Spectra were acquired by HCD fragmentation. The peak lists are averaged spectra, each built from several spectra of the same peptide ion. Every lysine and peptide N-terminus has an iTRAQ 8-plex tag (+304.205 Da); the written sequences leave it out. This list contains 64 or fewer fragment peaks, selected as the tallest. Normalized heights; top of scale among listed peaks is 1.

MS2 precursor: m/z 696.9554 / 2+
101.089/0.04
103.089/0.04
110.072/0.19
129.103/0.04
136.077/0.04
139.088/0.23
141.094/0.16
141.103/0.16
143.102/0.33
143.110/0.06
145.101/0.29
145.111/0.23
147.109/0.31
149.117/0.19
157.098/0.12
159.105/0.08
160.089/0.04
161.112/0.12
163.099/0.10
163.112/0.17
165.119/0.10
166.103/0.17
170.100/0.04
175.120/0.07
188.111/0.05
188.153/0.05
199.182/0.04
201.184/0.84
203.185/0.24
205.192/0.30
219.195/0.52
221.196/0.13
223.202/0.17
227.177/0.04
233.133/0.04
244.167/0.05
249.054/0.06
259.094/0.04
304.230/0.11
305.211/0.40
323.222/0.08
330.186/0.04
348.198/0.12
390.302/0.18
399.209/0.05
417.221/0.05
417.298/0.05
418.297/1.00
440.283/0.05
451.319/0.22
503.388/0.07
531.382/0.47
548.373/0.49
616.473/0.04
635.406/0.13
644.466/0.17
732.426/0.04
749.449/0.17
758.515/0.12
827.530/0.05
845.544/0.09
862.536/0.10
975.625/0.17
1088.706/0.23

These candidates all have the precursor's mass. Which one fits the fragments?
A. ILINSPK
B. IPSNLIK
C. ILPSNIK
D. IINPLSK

It's A: ILINSPK.

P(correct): 99%
Interpreted peaks: [(305.211, "tag ion"), (390.302, "a1"), (418.297, "b1"), (451.319, "y1"), (503.388, "a2"), (531.382, "b2"), (548.373, "y2"), (616.473, "a3"), (635.406, "y3"), (644.466, "b3"), (732.426, "y4-NH3"), (749.449, "y4"), (758.515, "b4"), (827.530, "b5-H2O"), (845.544, "b5"), (862.536, "y5"), (975.625, "y6")]